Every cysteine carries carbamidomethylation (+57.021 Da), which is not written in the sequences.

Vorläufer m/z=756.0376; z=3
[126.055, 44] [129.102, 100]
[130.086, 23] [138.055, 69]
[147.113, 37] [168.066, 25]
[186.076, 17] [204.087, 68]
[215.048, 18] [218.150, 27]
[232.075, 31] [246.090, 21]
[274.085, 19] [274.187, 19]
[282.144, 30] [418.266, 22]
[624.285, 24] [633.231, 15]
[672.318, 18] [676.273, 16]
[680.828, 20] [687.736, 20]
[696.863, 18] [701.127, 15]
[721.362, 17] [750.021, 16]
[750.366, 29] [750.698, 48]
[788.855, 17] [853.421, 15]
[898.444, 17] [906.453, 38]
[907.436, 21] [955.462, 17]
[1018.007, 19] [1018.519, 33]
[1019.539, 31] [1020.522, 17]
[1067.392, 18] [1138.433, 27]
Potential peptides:
1. ACSNKDEKGEKINASTDSLAK | 90%
Calculated mass: 2265.0907 Da; Precursor neutral mass: 2265.091 Da; Order not fixed by the main ion series: A1-C2, S3-K5, E7-K11, N13-A14, S15-D17, S18-L19
Peaks accounted for: 129.102 is y1-H2O | 750.698 is parent-NH3+++ 13C | 906.453 is y9 | 147.113 is y1 | 1019.539 is y10 | 232.075 is b2 | 750.366 is parent-NH3+++ | 218.150 is y2 | 624.285 is b11++ | 130.086 is y1-NH3 | 418.266 is y4 | 680.828 is b12++ | 1018.007 is y19++ | 672.318 is b12-NH3++ | 721.362 is y7 | 676.273 is b6 | 853.421 is y16++

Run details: Sample source (organism): Homo sapiens. Sample conditions: material: ejaculated spermatozoa. The proteins had been digested by trypsin. The technique used to fragment the peptides was HCD.